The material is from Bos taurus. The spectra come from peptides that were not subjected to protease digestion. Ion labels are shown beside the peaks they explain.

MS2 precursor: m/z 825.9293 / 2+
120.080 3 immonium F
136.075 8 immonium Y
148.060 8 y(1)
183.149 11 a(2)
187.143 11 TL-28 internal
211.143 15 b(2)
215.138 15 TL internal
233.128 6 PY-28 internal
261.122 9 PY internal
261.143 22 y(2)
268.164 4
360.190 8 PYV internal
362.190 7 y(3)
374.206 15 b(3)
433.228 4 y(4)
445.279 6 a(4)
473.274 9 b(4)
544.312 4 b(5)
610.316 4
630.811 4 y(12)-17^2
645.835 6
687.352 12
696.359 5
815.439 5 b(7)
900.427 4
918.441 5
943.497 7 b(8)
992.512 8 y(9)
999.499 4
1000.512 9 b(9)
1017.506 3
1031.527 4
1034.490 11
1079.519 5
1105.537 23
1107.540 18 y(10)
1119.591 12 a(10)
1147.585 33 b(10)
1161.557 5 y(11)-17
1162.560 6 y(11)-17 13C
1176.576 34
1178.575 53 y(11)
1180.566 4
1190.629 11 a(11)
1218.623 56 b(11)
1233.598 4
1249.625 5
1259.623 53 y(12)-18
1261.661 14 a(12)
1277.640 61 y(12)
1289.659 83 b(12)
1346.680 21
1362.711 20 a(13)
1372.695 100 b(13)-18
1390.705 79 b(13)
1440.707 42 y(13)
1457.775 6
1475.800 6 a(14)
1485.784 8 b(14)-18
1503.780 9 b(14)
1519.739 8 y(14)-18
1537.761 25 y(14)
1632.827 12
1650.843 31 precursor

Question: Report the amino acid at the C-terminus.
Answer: Residue: glutamate (E).

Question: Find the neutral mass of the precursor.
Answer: 1649.844 Da, the result of (m/z minus 1.00728) times 2.

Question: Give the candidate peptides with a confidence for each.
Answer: LPYVADRQGFAATLE - 99%

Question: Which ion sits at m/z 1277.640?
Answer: The ion y(12) gives the peak at m/z 1277.640; it corresponds to the last 12 residues (VADRQGFAATLE), charge 1+.

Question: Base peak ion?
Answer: m/z 1372.695 is identified as b(13)-18, representing the first 13 residues (LPYVADRQGFAAT), charge 1+ after loss of water.